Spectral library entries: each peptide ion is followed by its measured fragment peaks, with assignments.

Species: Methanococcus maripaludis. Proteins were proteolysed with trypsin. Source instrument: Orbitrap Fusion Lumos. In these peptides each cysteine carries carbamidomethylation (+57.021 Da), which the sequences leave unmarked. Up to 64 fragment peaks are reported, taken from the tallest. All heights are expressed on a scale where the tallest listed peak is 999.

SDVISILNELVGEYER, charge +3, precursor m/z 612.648
136.075 23 Y immonium
157.060 42
158.092 40 y1-17
173.091 29
173.128 317 int. IS-28
175.071 42 a2
175.118 148 y1
178.323 30
185.164 47
201.087 23
201.122 127 int. IS
203.065 121 b2
211.107 24
215.139 25
226.081 28 int. NE-18
228.133 57 int. LN
244.091 73 int. NE
282.181 29
290.146 25
296.196 75
300.154 24
302.133 263 b3
314.209 25
340.149 27
357.066 36
357.175 138 int. LNE
385.166 27
387.219 24 a4
409.161 62
415.216 66 b4
425.236 29
436.182 26
453.210 110
456.248 30
470.260 39 int. ILNE
484.238 121 b5-18
502.247 29 b5
539.282 52
540.275 31
552.301 30
557.292 72
596.262 89 y4
597.320 93 b6-18
615.331 25 b6
616.334 27
653.286 999 y5
667.369 29
668.851 27
670.376 39
725.381 49
752.353 597 y6
817.927 85
842.458 23 b8
858.408 23
865.434 185 y7
953.484 28 b9-18
971.495 154 b9
979.532 43
994.482 82 y8
1091.510 29
1108.529 141 y9
1208.645 34
1221.599 62 y10
1337.656 35
P(correct): 99%

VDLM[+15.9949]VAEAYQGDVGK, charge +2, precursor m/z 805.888
120.080 137
129.101 200 y1-18
136.075 147 Y immonium
147.112 105 y1
149.254 90
149.263 101
175.118 181
180.101 288
186.123 126 y2-18
187.107 154 a2
201.122 178
204.133 611 y2
210.024 110
215.102 310 b2
219.115 204 int. M[+15.9949]V-28
221.128 220
233.164 187
247.111 184 int. M[+15.9949]V
261.126 289 int. LM[+15.9949]
272.124 169 int. AEA
292.129 94 int. YQ
303.202 550 y3
318.148 171 int. M[+15.9949]VA
328.186 595 b3
360.193 159 int. LM[+15.9949]V
365.218 118
376.154 436 int. DLM[+15.9949]
404.148 184
418.228 298 y4
436.215 118
475.229 941
546.272 181
574.285 264 b5
581.325 106 b6-64
586.286 169 y6-17
603.305 150 y6
604.293 357
645.328 203 b6
675.297 99
725.343 283
726.337 90
766.374 244 y7
767.364 342
773.888 131 precursor-64^2
774.376 232 b7
788.365 103
811.436 101
834.356 98
837.408 422 y8
838.395 394
870.457 124
912.481 188
949.432 141 y9-17
966.450 477 y9
967.443 512
1037.486 941 y10
1038.474 999
1136.547 444
1137.546 667
1139.610 100
1149.268 91
1220.629 93
1262.363 96
1284.574 128
P(correct): 99%

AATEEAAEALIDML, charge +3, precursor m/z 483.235
102.054 154 E immonium
104.052 163 M immonium
115.086 189 a2
132.101 999 y1
136.075 102
143.081 112 b2
155.081 107 int. AT-18
157.133 103 int. AL-28
171.075 288
173.091 82 int. AT
178.295 130
183.076 157 int. EA-18
185.128 74 int. AL
199.180 109
200.103 117
201.086 224 int. EA
203.101 92 int. TE-28
213.086 109 int. TE-18
219.079 211 int. DM-28
226.118 139 b3-18
229.117 321 int. ID
231.096 159 int. TE
236.139 71
241.081 96
244.129 84 b3
247.074 156 int. DM
272.122 184 int. EAA
284.126 72
293.113 72
312.117 105
314.170 140 int. EAL
325.152 79
337.150 125
342.128 85
342.200 164 int. LID
355.158 144 b4-18
360.146 128
373.170 123 b4
378.167 175 y3
413.164 150
413.243 77
431.177 144 int. ATEE
466.199 111
473.244 72 y4-18
479.773 125
491.250 136 y4
502.213 221 b5
544.291 100
555.240 271 b6-18
573.250 236 b6
625.827 672
631.255 90
644.291 181 b7
681.345 172
684.281 79
702.292 94
755.316 195 b8-18
756.332 76
757.394 79
773.331 301 b8
826.355 294 b9-18
844.367 415 b9
939.444 116 b10-18
957.447 164 b10
P(correct): 99%

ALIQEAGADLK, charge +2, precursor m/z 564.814
84.044 62 E-18 immonium
84.080 64 K-17 immonium
86.096 999 L/I immonium
89.059 68
101.070 55 Q immonium
110.071 48
120.080 63
129.102 137 y1-18
130.086 80 y1-17
131.117 102
133.085 81
136.075 67
147.112 182 y1
157.133 983 a2
175.118 93
185.128 620 b2
187.107 123
197.128 69
199.180 104 int. LI-28
201.122 37
225.123 77
227.175 43 int. LI
241.081 60
242.149 308 int. IQ
242.186 41 y2-18
244.092 105 int. GAD
253.191 64
258.108 104 int. QE
260.196 482 y2
284.124 36
298.212 143 b3
311.135 42 int. QEA-18
312.119 43
315.129 125 int. AGAD
315.238 36
329.145 62 int. QEA
369.140 80
371.191 82 int. IQE
375.223 164 y3
400.220 38
407.208 153 y8-18^2
416.213 84 y8^2
426.161 65
428.214 40
440.177 60
442.228 46 int. IQEA
444.174 46
446.260 56 y4
464.242 49 y9-17^2
472.755 167 y9^2
503.281 328 y5
554.218 101
555.206 77
555.312 70 b5
572.229 66
574.318 508 y6
685.341 176
703.360 811 y7
715.434 44
813.407 155 y8-18
814.392 566 y8-17
831.417 691 y8
909.462 35
944.501 483 y9
P(correct): 99%